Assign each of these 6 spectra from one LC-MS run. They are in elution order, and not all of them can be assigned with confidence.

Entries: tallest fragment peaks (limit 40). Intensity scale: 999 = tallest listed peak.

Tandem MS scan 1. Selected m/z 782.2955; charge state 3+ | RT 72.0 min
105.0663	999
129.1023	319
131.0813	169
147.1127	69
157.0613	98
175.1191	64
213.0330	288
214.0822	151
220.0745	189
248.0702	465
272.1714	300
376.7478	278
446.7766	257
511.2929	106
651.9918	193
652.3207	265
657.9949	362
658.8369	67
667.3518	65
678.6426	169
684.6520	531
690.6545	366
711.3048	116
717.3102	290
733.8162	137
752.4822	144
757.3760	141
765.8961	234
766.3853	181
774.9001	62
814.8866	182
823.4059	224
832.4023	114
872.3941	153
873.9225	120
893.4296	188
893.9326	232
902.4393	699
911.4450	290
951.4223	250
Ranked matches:
1. SC[Carbamidomethyl]GT[Phospho]DS[Phospho]QSENEAS[Phospho]PVKRPR [less likely]
2. SC[Carbamidomethyl]GTDS[Phospho]QS[Phospho]ENEAS[Phospho]PVKRPR [less likely]
3. SC[Carbamidomethyl]GT[Phospho]DSQS[Phospho]ENEAS[Phospho]PVKRPR [less likely]
4. S[Phospho]C[Carbamidomethyl]GTDS[Phospho]QSENEAS[Phospho]PVKRPR [less likely]
The fragments leave the site open.
Peak annotations, taking the likeliest candidate:
* 175.1191 = y1
* 220.0745 = a2
* 248.0702 = b2
* 272.1714 = y2
* 376.7478 = y6++
* 446.7766 = y8-H3PO4++
* 511.2929 = y9-H3PO4++
* 752.4822 = y6

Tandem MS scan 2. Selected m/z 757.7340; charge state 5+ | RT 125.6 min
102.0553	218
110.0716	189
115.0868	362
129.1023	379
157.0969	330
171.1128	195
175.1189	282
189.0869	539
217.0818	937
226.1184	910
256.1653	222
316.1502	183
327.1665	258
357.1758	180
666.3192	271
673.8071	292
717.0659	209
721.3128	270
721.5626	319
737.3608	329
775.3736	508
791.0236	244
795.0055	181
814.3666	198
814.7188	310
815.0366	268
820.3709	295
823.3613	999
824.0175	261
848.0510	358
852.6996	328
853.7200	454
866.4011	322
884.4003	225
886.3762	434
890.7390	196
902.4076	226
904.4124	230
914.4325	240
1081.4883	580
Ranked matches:
1. VGVEASEETPQTSSSSARPGT[Phospho]PSDHQSQEASQFER isolated at M+1 [less likely]
2. VGVEASEETPQTS[Phospho]SSSARPGTPSDHQSQEASQFER isolated at M+1 [less likely]
3. VGVEASEETPQTSS[Phospho]SSARPGTPSDHQSQEASQFER isolated at M+1 [less likely]
4. VGVEASEETPQTSSS[Phospho]SARPGTPSDHQSQEASQFER isolated at M+1 [less likely]
The fragments leave the site open.
Peak annotations, taking the likeliest candidate:
* 102.0553 = imm. E
* 110.0716 = imm. H
* 129.1023 = a2
* 157.0969 = b2
* 175.1189 = y1
* 189.0869 = int. TS
* 217.0818 = int. SE
* 226.1184 = y3++
* 256.1653 = b3
* 327.1665 = int. TPQ
* 357.1758 = int. GVEA
* 666.3192 = y5
* 673.8071 = y11++
* 737.3608 = y6
* 823.3613 = y14++
* 852.6996 = y23+++
* 866.4011 = y7
* 884.4003 = b9-H2O
* 886.3762 = y24+++
* 902.4076 = b9
* 1081.4883 = y9

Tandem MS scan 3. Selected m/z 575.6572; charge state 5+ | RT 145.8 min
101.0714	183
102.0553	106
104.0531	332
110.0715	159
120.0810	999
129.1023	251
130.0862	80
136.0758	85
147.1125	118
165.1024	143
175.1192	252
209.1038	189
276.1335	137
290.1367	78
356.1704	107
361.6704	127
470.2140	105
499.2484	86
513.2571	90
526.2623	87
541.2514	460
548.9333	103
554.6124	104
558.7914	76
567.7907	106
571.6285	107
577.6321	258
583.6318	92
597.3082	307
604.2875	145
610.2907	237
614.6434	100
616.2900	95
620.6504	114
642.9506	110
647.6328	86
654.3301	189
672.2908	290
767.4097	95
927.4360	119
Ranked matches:
1. AHFNAMFQPSS[Phospho]PTRRPGFS[Phospho]PTSHR isolated at M+1 [about even]
2. AHFNAMFQPS[Phospho]SPTRRPGFS[Phospho]PTSHR isolated at M+1 [less likely]
3. AHFNAMFQPS[Phospho]S[Phospho]PTRRPGFSPTSHR isolated at M+1 [less likely]
4. AHFNAMFQPSSPT[Phospho]RRPGFS[Phospho]PTSHR isolated at M+1 [less likely]
The fragments leave the site open.
Peak annotations, taking the likeliest candidate:
* 101.0714 = imm. Q
* 104.0531 = imm. M
* 110.0715 = imm. H
* 120.0810 = imm. F
* 175.1192 = y1
* 209.1038 = b2
* 276.1335 = int. FQ
* 356.1704 = b3
* 470.2140 = b4
* 513.2571 = a5
* 541.2514 = b5
* 597.3082 = y5
* 642.9506 = y16+++
* 672.2908 = b6

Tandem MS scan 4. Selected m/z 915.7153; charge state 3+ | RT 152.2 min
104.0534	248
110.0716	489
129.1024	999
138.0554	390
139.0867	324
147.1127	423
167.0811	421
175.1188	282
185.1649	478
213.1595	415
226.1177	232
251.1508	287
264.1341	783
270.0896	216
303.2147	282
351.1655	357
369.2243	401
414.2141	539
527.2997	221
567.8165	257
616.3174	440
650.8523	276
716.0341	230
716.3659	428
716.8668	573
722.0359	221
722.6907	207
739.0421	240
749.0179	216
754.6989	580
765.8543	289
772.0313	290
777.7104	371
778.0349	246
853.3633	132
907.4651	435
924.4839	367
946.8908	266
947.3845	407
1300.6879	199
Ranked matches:
1. MSS[Phospho]PPSS[Phospho]PQKC[Carbamidomethyl]PS[Phospho]PINEHNGLIK [less likely]
2. MS[Phospho]S[Phospho]PPSSPQKC[Carbamidomethyl]PS[Phospho]PINEHNGLIK [less likely]
3. MS[Phospho]SPPSS[Phospho]PQKC[Carbamidomethyl]PS[Phospho]PINEHNGLIK [less likely]
4. MSS[Phospho]PPS[Phospho]SPQKC[Carbamidomethyl]PS[Phospho]PINEHNGLIK [less likely]
The fragments leave the site open.
Peak annotations, taking the likeliest candidate:
* 104.0534 = imm. M
* 110.0716 = imm. H
* 129.1024 = y1-H2O
* 147.1127 = y1
* 567.8165 = y10++
* 650.8523 = y12-H3PO4++
* 907.4651 = y8-NH3
* 924.4839 = y8
* 1300.6879 = y12-H3PO4

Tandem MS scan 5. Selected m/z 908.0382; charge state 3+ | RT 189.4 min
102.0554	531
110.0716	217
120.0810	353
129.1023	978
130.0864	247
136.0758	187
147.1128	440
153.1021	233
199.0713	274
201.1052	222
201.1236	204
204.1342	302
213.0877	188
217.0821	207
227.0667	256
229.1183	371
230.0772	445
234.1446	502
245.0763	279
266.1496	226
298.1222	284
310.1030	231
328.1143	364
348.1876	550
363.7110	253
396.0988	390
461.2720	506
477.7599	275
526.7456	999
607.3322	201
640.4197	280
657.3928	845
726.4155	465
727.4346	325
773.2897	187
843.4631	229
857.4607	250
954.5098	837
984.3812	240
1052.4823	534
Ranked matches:
1. IDEDGENTQIEDT[Phospho]EPMS[Phospho]PVLNSK isolated at M+1 [about even]
2. IDEDGENT[Phospho]QIEDTEPMS[Phospho]PVLNSK isolated at M+1 [less likely]
The fragments leave the site open.
Protein: TP53-binding protein 1 (TP53BP1, Q12888) | Protein positions: 536-558 | Organism: Homo sapiens
Peak annotations, taking the likeliest candidate:
* 102.0554 = imm. E
* 129.1023 = y1-H2O
* 130.0864 = y1-NH3
* 147.1128 = y1
* 201.1236 = a2
* 217.0821 = int. DE-CO
* 227.0667 = int. DE-H2O
* 229.1183 = b2
* 234.1446 = y2
* 245.0763 = int. DE
* 348.1876 = y3
* 363.7110 = y7-H3PO4++
* 396.0988 = int. PMS[Phospho]
* 461.2720 = y4
* 477.7599 = y9-H3PO4++
* 526.7456 = y9++
* 657.3928 = y6
* 726.4155 = y7-H3PO4
* 773.2897 = b7
* 857.4607 = y8-H3PO4
* 954.5098 = y9-H3PO4
* 984.3812 = b9-H2O
* 1052.4823 = y9

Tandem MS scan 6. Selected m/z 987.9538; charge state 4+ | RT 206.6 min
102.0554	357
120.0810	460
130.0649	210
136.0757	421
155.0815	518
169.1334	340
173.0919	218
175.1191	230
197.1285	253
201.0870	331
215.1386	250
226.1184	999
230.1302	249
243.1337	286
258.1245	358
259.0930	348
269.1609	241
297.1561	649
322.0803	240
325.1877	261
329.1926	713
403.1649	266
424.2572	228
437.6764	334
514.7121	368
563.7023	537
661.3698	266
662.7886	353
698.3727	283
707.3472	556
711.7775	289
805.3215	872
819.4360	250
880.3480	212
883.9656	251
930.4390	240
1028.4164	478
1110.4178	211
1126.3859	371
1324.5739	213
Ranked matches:
1. WAPVGAVAEARPGATAFLEEATAEEPGAAPGS[Phospho]PPDS[Phospho]PGR isolated at M+2 [about even]
Peak annotations:
* 102.0554 = imm. E
* 120.0810 = imm. F
* 155.0815 = int. PG
* 169.1334 = int. PV-CO
* 173.0919 = int. AT
* 175.1191 = y1
* 197.1285 = int. PV
* 201.0870 = int. AE
* 215.1386 = int. LE-CO
* 226.1184 = int. PGA
* 230.1302 = a2
* 243.1337 = int. LE
* 258.1245 = b2
* 259.0930 = int. EE
* 297.1561 = int. PGAA
* 322.0803 = int. PGS[Phospho]
* 325.1877 = int. APVG
* 329.1926 = y3
* 403.1649 = y7++
* 424.2572 = int. PVGAV
* 437.6764 = y8-H3PO4++
* 514.7121 = y10-H3PO4++
* 563.7023 = y10++
* 662.7886 = y14-H3PO4++
* 707.3472 = y7-H3PO4
* 711.7775 = y14++
* 805.3215 = y7
* 1028.4164 = y10-H3PO4
* 1126.3859 = y10
* 1324.5739 = y14-H3PO4

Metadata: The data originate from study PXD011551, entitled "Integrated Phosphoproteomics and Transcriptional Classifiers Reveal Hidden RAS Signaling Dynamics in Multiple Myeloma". The specimen is from Homo sapiens. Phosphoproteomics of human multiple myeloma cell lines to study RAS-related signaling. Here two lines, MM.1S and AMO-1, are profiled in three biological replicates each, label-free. Sample details: health: multiple myeloma; strain: AMO-1; extract: phosphopeptide enrichment (Fe3+-IMAC). Proteins were subjected to digestion with trypsin. Instrument used: Q Exactive Plus. Fragmentation used: HCD.